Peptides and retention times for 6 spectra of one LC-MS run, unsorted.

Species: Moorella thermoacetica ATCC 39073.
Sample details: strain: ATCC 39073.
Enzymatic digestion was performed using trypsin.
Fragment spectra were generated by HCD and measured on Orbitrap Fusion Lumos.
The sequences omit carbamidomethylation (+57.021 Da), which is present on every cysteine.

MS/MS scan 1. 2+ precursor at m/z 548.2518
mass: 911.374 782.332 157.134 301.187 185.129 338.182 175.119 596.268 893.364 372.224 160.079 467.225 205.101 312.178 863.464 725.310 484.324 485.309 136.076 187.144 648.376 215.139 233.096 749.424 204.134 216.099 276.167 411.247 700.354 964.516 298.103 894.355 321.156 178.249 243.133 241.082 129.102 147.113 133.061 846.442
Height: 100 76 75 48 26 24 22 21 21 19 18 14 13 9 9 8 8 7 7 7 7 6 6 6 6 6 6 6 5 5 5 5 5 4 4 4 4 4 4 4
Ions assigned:
* 175.119 = y(1)+ +R
* 338.182 = y(2)+ +Y
* 467.225 = y(3)+ +E
* 596.268 = y(4)+ +E
* 725.310 = y(5)+ +E
* 782.332 = y(6)+ +G
* 911.374 = y(7)+ +E
* 185.129 = b(2)+ +AL
* 321.156 = y(2)-NH3+
* 893.364 = y(7)-H2O+
* 894.355 = y(7)-NH3+
* 157.134 = a(2)+
* 215.139 = internal LE-CO
* 243.133 = internal LE
* 136.076 = Imm-Y
Top hit: ALEGEEEYR
Reliability: confident
Eluted at 23.3 min

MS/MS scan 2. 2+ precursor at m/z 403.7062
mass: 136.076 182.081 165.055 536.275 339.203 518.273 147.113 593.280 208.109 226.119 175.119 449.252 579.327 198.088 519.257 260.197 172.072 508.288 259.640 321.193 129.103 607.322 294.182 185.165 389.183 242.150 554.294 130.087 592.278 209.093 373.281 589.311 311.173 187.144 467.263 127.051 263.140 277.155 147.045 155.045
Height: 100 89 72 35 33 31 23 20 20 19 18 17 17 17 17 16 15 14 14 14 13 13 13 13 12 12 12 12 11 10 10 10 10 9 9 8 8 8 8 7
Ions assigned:
* 182.081 = y(1)+ +Y
* 226.119 = b(2)+ +QP
* 339.203 = b(3)+ +I
* 467.263 = b(4)+ +Q
* 554.294 = b(5)+ +S
* 208.109 = b(2)-H2O+
* 209.093 = b(2)-NH3+
* 321.193 = b(3)-H2O+
* 449.252 = b(4)-H2O+
* 607.322 = b(6)-H2O+
* 242.150 = internal IQ
* 136.076 = Imm-Y
Top hit: QPIQSAY
Reliability: confident
Eluted at 33.1 min

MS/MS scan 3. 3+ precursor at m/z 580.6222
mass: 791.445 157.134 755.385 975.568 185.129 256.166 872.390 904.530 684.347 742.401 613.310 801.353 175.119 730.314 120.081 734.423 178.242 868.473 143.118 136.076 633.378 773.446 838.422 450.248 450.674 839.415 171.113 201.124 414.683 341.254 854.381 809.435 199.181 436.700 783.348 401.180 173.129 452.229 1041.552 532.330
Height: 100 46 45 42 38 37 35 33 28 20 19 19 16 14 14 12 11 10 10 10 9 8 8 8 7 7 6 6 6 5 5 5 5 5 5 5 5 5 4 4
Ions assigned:
* 175.119 = y(1)+ +R
* 450.248 = y(3)+ +FQ
* 613.310 = y(4)+ +Y
* 684.347 = y(5)+ +A
* 755.385 = y(6)+ +A
* 868.473 = y(7)+ +I
* 452.229 = b(5)+
* 730.314 = b(7)+ +YD
* 801.353 = b(8)+ +A
* 401.180 = b(8)++
* 872.390 = b(9)+ +A
* 436.700 = b(9)++
* 783.348 = b(8)-H2O+
* 854.381 = b(9)-H2O+
* 256.166 = internal AAI
* 120.081 = Imm-F
* 136.076 = Imm-Y
Top hit: AHTAAYDAAIAAYFQR
Reliability: confident
Eluted at 75.9 min

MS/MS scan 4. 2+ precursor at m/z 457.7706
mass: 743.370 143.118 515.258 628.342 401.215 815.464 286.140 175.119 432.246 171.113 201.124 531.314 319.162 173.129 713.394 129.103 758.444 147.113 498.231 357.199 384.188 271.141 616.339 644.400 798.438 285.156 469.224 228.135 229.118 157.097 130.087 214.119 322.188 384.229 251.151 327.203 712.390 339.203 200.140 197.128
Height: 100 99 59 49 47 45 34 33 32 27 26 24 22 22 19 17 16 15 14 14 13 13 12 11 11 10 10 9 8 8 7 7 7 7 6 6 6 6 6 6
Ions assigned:
* 147.113 = y(1)+ +K
* 319.162 = y(3)+ +GD
* 432.246 = y(4)+ +I
* 531.314 = y(5)+ +V
* 644.400 = y(6)+ +L
* 758.444 = y(7)+ +N
* 815.464 = y(8)+ +G
* 157.097 = b(2)+ +VG
* 271.141 = b(3)+ +N
* 384.229 = b(4)+ +L
* 130.087 = y(1)-NH3+
* 798.438 = y(8)-NH3+
* 129.103 = a(2)+
* 285.156 = internal GNL
* 286.140 = internal IGD
* 327.203 = internal NLV
Top hit: VGNLVIGDK
Reliability: confident
Eluted at 31.3 min

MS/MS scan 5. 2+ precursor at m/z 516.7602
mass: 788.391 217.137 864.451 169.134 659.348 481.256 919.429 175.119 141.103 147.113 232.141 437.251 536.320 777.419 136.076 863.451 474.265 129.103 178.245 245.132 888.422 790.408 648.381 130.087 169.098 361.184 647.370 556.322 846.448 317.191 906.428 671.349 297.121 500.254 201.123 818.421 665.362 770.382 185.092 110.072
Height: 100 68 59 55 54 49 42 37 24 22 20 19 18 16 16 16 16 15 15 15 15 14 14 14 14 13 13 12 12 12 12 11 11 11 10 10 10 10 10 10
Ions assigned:
* 175.119 = y(1)+ +R
* 232.141 = y(2)+ +G
* 361.184 = y(3)+ +E
* 474.265 = y(4)+ +L
* 659.348 = y(6)+ +GQ
* 788.391 = y(7)+ +E
* 919.429 = y(8)+ +M
* 245.132 = b(2)+ +IM
* 770.382 = y(7)-H2O+
* 217.137 = a(2)+
Top hit: IMEGQLEGR
Reliability: confident
Eluted at 27.6 min

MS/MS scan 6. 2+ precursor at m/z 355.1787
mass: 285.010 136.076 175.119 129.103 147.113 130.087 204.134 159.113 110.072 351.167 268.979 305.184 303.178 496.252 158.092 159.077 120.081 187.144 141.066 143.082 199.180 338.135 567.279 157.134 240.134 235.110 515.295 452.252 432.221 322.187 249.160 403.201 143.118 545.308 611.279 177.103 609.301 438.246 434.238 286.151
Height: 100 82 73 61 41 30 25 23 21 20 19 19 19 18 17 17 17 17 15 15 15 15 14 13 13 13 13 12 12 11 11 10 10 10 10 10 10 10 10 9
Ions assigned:
* 147.113 = y(1)+ +K
* 204.134 = y(2)+ +G
* 305.184 = y(3)+ +T
* 452.252 = y(4)+ +F
* 567.279 = y(5)+ +D
* 143.082 = b(2)+ +AA
* 129.103 = y(1)-H2O+
* 130.087 = y(1)-NH3+
* 434.238 = y(4)-H2O+
* 120.081 = Imm-F
Top hit: AADFTGK
Reliability: confident
Eluted at 12.8 min